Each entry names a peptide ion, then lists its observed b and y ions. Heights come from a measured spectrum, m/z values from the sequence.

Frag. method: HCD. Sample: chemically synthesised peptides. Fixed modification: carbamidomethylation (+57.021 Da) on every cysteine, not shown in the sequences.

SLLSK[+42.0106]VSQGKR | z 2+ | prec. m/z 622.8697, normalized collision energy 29
MZ=175.119 abundance=15 assignment=y1
MZ=201.123 abundance=60 assignment=b2
MZ=303.214 abundance=2 assignment=y2
MZ=314.207 abundance=17 assignment=b3
MZ=360.235 abundance=14 assignment=y3
MZ=401.239 abundance=6 assignment=b4
MZ=422.754 abundance=10 assignment=y7^2
MZ=466.270 abundance=50 assignment=y8^2
MZ=488.294 abundance=10 assignment=y4
MZ=522.812 abundance=100 assignment=y9^2
MZ=571.345 abundance=7 assignment=b5
MZ=575.326 abundance=63 assignment=y5
MZ=579.354 abundance=10 assignment=y10^2
MZ=670.413 abundance=6 assignment=b6
MZ=674.394 abundance=57 assignment=y6
MZ=757.445 abundance=1 assignment=b7
MZ=844.500 abundance=30 assignment=y7
MZ=931.532 abundance=86 assignment=y8
MZ=942.525 abundance=1 assignment=b9
MZ=1044.616 abundance=37 assignment=y9
MZ=1070.620 abundance=1 assignment=b10

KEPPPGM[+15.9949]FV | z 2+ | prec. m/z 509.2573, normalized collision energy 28
MZ=118.086 abundance=35 assignment=y1
MZ=258.145 abundance=23 assignment=b2
MZ=265.155 abundance=74 assignment=y2
MZ=355.198 abundance=25 assignment=b3
MZ=377.184 abundance=34 assignment=b7^2
MZ=452.250 abundance=18 assignment=b4
MZ=566.264 abundance=23 assignment=y5
MZ=606.325 abundance=29 assignment=b6
MZ=663.317 abundance=48 assignment=y6
MZ=753.360 abundance=73 assignment=b7
MZ=760.370 abundance=100 assignment=y7
MZ=900.428 abundance=23 assignment=b8

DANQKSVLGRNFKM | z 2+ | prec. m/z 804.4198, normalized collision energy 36
MZ=150.058 abundance=21 assignment=y1
MZ=187.071 abundance=46 assignment=b2
MZ=278.153 abundance=25 assignment=y2
MZ=301.114 abundance=50 assignment=b3
MZ=425.222 abundance=4 assignment=y3
MZ=429.173 abundance=21 assignment=b4
MZ=539.265 abundance=7 assignment=y4
MZ=590.337 abundance=11 assignment=y10^2
MZ=592.313 abundance=7 assignment=b11^2
MZ=644.300 abundance=18 assignment=b6
MZ=665.847 abundance=18 assignment=b12^2
MZ=695.366 abundance=7 assignment=y5
MZ=711.388 abundance=11 assignment=y12^2
MZ=729.894 abundance=25 assignment=b13^2
MZ=743.368 abundance=4 assignment=b7
MZ=746.906 abundance=11 assignment=y13^2
MZ=752.387 abundance=54 assignment=y6
MZ=865.471 abundance=43 assignment=y7
MZ=964.540 abundance=29 assignment=y8
MZ=1051.572 abundance=100 assignment=y9
MZ=1179.667 abundance=32 assignment=y10
MZ=1307.725 abundance=4 assignment=y11

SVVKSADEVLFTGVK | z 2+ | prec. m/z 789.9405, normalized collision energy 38
MZ=147.113 abundance=36 assignment=y1
MZ=187.108 abundance=100 assignment=b2
MZ=246.181 abundance=11 assignment=y2
MZ=286.176 abundance=11 assignment=b3
MZ=303.203 abundance=33 assignment=y3
MZ=344.187 abundance=4 assignment=b7^2
MZ=404.250 abundance=57 assignment=y4
MZ=501.303 abundance=8 assignment=b5
MZ=551.319 abundance=44 assignment=y5
MZ=572.340 abundance=2 assignment=b6
MZ=647.356 abundance=14 assignment=y12^2
MZ=664.403 abundance=29 assignment=y6
MZ=687.367 abundance=5 assignment=b7
MZ=763.471 abundance=10 assignment=y7
MZ=816.410 abundance=11 assignment=b8
MZ=892.514 abundance=14 assignment=y8
MZ=915.478 abundance=14 assignment=b9
MZ=1028.562 abundance=6 assignment=b10
MZ=1078.578 abundance=17 assignment=y10
MZ=1165.610 abundance=50 assignment=y11
MZ=1293.705 abundance=9 assignment=y12
MZ=1392.773 abundance=2 assignment=y13

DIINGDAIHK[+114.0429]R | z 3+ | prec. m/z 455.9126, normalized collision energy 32
MZ=175.119 abundance=17 assignment=y1
MZ=229.118 abundance=37 assignment=b2
MZ=277.662 abundance=14 assignment=y3^2
MZ=334.204 abundance=9 assignment=y4^2
MZ=342.202 abundance=1 assignment=b3
MZ=369.722 abundance=16 assignment=y5^2
MZ=417.257 abundance=29 assignment=y2
MZ=427.236 abundance=12 assignment=y6^2
MZ=455.746 abundance=43 assignment=y7^2
MZ=456.245 abundance=21 assignment=b4
MZ=475.241 abundance=1 assignment=b9^2
MZ=512.768 abundance=65 assignment=y8^2
MZ=513.267 abundance=57 assignment=b5
MZ=554.316 abundance=100 assignment=y3
MZ=569.310 abundance=33 assignment=y9^2
MZ=667.400 abundance=36 assignment=y4
MZ=738.437 abundance=34 assignment=y5
MZ=853.464 abundance=14 assignment=y6
MZ=910.485 abundance=39 assignment=y7
MZ=1024.528 abundance=17 assignment=y8

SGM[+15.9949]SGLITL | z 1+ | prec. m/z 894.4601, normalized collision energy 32
MZ=233.150 abundance=15 assignment=y2
MZ=292.096 abundance=32 assignment=b3
MZ=346.234 abundance=2 assignment=y3
MZ=379.128 abundance=11 assignment=b4
MZ=436.150 abundance=46 assignment=b5
MZ=549.234 abundance=100 assignment=b6
MZ=603.371 abundance=1 assignment=y6
MZ=662.318 abundance=26 assignment=b7
MZ=763.365 abundance=8 assignment=b8

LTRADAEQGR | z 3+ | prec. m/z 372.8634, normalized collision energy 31
MZ=175.119 abundance=36 assignment=y1
MZ=215.139 abundance=2 assignment=b2
MZ=232.140 abundance=24 assignment=y2
MZ=279.156 abundance=4 assignment=b5^2
MZ=360.199 abundance=48 assignment=y3
MZ=371.240 abundance=2 assignment=b3
MZ=442.277 abundance=2 assignment=b4
MZ=451.726 abundance=18 assignment=y8^2
MZ=489.242 abundance=12 assignment=y4
MZ=502.249 abundance=100 assignment=y9^2
MZ=557.304 abundance=34 assignment=b5
MZ=560.279 abundance=13 assignment=y5
MZ=628.341 abundance=23 assignment=b6
MZ=746.343 abundance=6 assignment=y7
MZ=757.384 abundance=7 assignment=b7

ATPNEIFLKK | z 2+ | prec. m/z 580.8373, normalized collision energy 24
MZ=147.113 abundance=2 assignment=y1
MZ=173.092 abundance=8 assignment=b2
MZ=494.795 abundance=100 assignment=y8^2
MZ=535.360 abundance=1 assignment=y4
MZ=545.319 abundance=4 assignment=y9^2
MZ=777.487 abundance=1 assignment=y6
MZ=891.530 abundance=2 assignment=y7
MZ=988.583 abundance=21 assignment=y8

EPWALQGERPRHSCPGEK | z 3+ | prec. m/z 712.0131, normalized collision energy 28
MZ=147.113 abundance=33 assignment=y1
MZ=227.103 abundance=8 assignment=b2
MZ=430.230 abundance=25 assignment=y4
MZ=534.256 abundance=8 assignment=y9^2
MZ=612.307 abundance=33 assignment=y10^2
MZ=705.339 abundance=42 assignment=y12^2
MZ=769.368 abundance=42 assignment=y13^2
MZ=825.910 abundance=50 assignment=y14^2
MZ=852.905 abundance=33 assignment=b14^2
MZ=861.429 abundance=75 assignment=y15^2
MZ=929.942 abundance=17 assignment=b16^2
MZ=954.468 abundance=100 assignment=y16^2
MZ=994.463 abundance=50 assignment=b17^2

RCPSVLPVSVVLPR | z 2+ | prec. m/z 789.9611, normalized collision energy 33
MZ=175.119 abundance=27 assignment=y1
MZ=272.172 abundance=46 assignment=y2
MZ=317.139 abundance=47 assignment=b2
MZ=385.256 abundance=10 assignment=y3
MZ=405.718 abundance=13 assignment=b7^2
MZ=455.252 abundance=15 assignment=b8^2
MZ=484.324 abundance=6 assignment=y4
MZ=498.768 abundance=21 assignment=b9^2
MZ=501.224 abundance=7 assignment=b4
MZ=548.303 abundance=5 assignment=b10^2
MZ=583.393 abundance=6 assignment=y5
MZ=597.837 abundance=13 assignment=b11^2
MZ=600.292 abundance=9 assignment=b5
MZ=631.895 abundance=5 assignment=y12^2
MZ=670.425 abundance=5 assignment=y6
MZ=713.376 abundance=53 assignment=b6
MZ=866.546 abundance=58 assignment=y8
MZ=909.497 abundance=10 assignment=b8
MZ=996.530 abundance=17 assignment=b9
MZ=1078.698 abundance=11 assignment=y10
MZ=1095.598 abundance=26 assignment=b10
MZ=1165.730 abundance=5 assignment=y11
MZ=1194.666 abundance=28 assignment=b11
MZ=1262.783 abundance=100 assignment=y12
MZ=1307.750 abundance=38 assignment=b12
MZ=1404.803 abundance=5 assignment=b13
MZ=1422.814 abundance=51 assignment=y13